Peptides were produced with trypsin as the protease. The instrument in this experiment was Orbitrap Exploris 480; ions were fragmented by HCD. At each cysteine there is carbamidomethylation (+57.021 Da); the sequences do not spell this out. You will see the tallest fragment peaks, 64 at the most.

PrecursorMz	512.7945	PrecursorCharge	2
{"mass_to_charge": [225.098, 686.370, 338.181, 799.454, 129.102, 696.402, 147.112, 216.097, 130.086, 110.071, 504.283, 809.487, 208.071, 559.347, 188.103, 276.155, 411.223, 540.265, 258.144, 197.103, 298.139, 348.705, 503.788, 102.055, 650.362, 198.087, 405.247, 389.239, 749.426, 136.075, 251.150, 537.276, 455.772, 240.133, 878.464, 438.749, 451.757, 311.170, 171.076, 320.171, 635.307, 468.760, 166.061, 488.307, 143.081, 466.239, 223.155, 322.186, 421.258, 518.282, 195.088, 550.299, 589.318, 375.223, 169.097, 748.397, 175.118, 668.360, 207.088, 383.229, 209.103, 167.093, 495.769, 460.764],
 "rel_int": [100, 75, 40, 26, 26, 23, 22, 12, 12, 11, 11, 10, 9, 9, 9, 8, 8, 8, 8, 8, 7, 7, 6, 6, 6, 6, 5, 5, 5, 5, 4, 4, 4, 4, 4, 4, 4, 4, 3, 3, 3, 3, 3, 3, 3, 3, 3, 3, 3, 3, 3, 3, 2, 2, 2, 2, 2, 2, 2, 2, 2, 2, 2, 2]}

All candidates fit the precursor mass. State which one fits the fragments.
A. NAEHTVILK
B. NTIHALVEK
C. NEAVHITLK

B (NTIHALVEK).

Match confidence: 0.99
Identified fragments: 129.102 is y1-H2O; 696.402 is y6; 147.112 is y1; 216.097 is b2; 130.086 is y1-NH3; 110.071 is immonium H; 504.283 is precursor-NH3^2; 809.487 is y7; 559.347 is y5; 188.103 is a2; 276.155 is y2; 258.144 is y2-H2O; 348.705 is y6^2; 503.788 is precursor-H2O^2; 102.055 is immonium E; 650.362 is b6; 198.087 is b2-H2O; 405.247 is y7^2; 749.426 is b7; 537.276 is b5; 455.772 is y8^2; 878.464 is b8; 311.170 is b3-H2O; 488.307 is y4; 466.239 is b4; 322.186 is internal IHA; 421.258 is internal HALV; 375.223 is y3
Further peaks fit a co-eluting peptide: SHIPAELEK, charge 2, m/z 512.28; its peaks: 225.098 is b2; 338.181 is b3; 389.239 is y3; 518.282 is y4; 589.318 is y5; 686.370 is y6; 748.397 is b7; 799.454 is y7